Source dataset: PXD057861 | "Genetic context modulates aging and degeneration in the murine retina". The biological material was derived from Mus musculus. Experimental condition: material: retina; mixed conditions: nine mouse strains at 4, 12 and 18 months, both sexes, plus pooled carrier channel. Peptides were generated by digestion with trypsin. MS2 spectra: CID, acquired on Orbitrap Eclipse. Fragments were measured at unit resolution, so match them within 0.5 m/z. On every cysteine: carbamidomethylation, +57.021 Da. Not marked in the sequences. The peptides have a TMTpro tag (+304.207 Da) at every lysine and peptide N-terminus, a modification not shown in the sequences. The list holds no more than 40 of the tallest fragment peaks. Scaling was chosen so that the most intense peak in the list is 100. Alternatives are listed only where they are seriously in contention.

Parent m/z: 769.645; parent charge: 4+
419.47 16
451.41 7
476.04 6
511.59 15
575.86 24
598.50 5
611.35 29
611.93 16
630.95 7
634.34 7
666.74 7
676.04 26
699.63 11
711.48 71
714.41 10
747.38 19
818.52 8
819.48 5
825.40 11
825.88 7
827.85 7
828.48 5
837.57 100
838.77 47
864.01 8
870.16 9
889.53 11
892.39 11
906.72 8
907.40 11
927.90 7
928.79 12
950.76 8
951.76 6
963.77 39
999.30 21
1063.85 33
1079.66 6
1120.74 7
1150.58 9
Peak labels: [(419.47, "y7++"), (476.04, "y8++"), (575.86, "y10++ or b7++"), (611.35, "y5+"), (634.34, "b3+"), (676.04, "b9++"), (711.48, "b10++"), (714.41, "y12++"), (825.40, "b12++"), (827.85, "y14++"), (837.57, "y7+"), (838.77, "y7+ M+1"), (892.39, "b5+"), (907.40, "b13++"), (927.90, "y16++"), (950.76, "y8+"), (951.76, "y8+ M+1"), (963.77, "y17++ or b14++"), (999.30, "b15++"), (1063.85, "b16++"), (1079.66, "y9+"), (1150.58, "y10+ or b7+")]
Peptide candidates: {"EAEEEEEAEAVEYLAELPEPLLLR": "90%"}
Intensity explained: 75% | Backbone bonds with an ion: 11 of 23 | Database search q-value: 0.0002 | Protein match: F-box only protein 2 (Fbxo2, Q80UW2) | Protein positions: 38-61 | Precursor neutral mass: 3074.551 Da